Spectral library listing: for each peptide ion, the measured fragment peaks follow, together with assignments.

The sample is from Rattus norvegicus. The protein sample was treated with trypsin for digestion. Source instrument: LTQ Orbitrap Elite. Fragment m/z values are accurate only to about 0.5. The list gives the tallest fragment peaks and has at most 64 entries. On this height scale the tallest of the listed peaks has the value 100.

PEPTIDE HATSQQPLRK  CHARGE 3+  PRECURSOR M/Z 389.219
(129.12 5)
(175.07 2)
(181.06 4)
(209.12 15) b2
(232.12 2)
(240.12 10)
(245.10 2)
(248.19 6)
(249.21 3)
(254.18 24) b5-H2O++
(257.23 17) y4++ or y6+++
(263.01 8) b5++
(271.69 6)
(290.27 5)
(300.74 6)
(303.34 4)
(309.53 3)
(310.16 5) b3
(312.49 14)
(318.51 3)
(327.05 6)
(335.35 3)
(352.07 2)
(356.49 3)
(357.35 2)
(359.34 6)
(360.40 3)
(361.21 9)
(362.51 3)
(393.90 4)
(396.22 9)
(397.25 13) b4
(414.36 10)
(416.38 6) y3
(423.28 3)
(426.44 2)
(429.04 5)
(435.06 2)
(443.32 5)
(457.39 3)
(470.61 5)
(474.62 2)
(475.51 3)
(479.43 23) y8++
(480.52 2)
(488.45 3)
(495.34 3)
(496.42 3)
(497.42 4)
(501.51 3)
(506.38 6)
(507.28 9) b5-H2O
(510.41 11) b9++
(513.39 100) y4
(514.64 33)
(515.33 9)
(519.24 6)
(525.27 25) b5
(526.33 2) b5 13C
(542.35 3)
(624.44 4)
(641.42 9) y5
(642.43 2) y5 13C
(653.39 5) b6
Confidence in the match: confident